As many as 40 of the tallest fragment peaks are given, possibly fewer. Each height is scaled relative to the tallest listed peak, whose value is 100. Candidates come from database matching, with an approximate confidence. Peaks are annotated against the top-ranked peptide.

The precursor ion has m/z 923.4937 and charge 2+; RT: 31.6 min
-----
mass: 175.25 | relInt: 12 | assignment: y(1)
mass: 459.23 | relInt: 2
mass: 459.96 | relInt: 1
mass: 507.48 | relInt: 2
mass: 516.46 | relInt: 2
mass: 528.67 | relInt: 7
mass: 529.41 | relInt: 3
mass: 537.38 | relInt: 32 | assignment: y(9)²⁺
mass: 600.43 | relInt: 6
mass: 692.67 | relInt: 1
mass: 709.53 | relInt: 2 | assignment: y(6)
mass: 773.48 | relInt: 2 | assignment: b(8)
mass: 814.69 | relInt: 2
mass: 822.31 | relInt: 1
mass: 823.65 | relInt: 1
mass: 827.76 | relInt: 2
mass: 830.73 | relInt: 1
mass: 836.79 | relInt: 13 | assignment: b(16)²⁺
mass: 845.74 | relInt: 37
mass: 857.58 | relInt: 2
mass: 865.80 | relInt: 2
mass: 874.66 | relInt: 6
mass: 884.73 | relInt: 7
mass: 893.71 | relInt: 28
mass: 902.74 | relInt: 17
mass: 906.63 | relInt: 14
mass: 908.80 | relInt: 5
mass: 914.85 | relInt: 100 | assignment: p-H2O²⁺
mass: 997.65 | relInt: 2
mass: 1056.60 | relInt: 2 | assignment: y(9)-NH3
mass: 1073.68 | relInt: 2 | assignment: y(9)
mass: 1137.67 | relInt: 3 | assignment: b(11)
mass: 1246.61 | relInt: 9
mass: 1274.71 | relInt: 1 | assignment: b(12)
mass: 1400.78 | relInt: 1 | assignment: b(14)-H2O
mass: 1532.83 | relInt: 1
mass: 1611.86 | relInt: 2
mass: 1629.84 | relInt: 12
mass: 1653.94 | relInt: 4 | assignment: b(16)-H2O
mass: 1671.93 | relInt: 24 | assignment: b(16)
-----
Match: LATASTIDHARHGSPRR
Reliability: 0.90
PTMs: none | Elemental formula: C76H128N30O24 | Backbone bonds with an ion: 4 of 16 | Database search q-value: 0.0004 | Species: Pogona vitticeps | Neutral mass: 1844.973 Da

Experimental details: The sample under study is from Pogona vitticeps. Proteolytic enzyme: trypsin. Spectra from Orbitrap Fusion Lumos. Fragment tolerance: 0.5 m/z.